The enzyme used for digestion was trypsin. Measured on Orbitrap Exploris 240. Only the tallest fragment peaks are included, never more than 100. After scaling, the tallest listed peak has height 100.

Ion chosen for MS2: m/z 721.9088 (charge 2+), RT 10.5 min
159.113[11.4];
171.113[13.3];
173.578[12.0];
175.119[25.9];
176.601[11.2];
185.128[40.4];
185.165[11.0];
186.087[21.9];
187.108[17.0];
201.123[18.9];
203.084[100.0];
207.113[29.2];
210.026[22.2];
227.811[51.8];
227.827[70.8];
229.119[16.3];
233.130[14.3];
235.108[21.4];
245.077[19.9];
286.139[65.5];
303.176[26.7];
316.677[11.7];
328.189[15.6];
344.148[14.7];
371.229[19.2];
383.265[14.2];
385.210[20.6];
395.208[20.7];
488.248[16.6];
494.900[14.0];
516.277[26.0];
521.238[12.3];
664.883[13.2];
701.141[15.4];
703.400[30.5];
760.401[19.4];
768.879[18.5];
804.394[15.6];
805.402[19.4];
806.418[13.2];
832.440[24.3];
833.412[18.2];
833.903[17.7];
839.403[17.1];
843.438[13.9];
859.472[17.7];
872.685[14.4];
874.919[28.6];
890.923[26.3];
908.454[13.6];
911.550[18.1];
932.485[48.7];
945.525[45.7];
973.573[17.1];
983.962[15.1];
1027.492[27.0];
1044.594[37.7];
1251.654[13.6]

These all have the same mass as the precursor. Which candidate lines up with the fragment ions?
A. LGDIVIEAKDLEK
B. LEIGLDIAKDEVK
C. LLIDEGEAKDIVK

Answer: A
Matching the b and y ions to the spectrum gives 6 for A, 0 for B and 1 for C.

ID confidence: 0.99
Labelled peaks: b2 = 171.113, b3 = 286.139, y3-H2O = 371.229, y6 = 703.400, y7 = 832.440, y8 = 945.525, y9 = 1044.594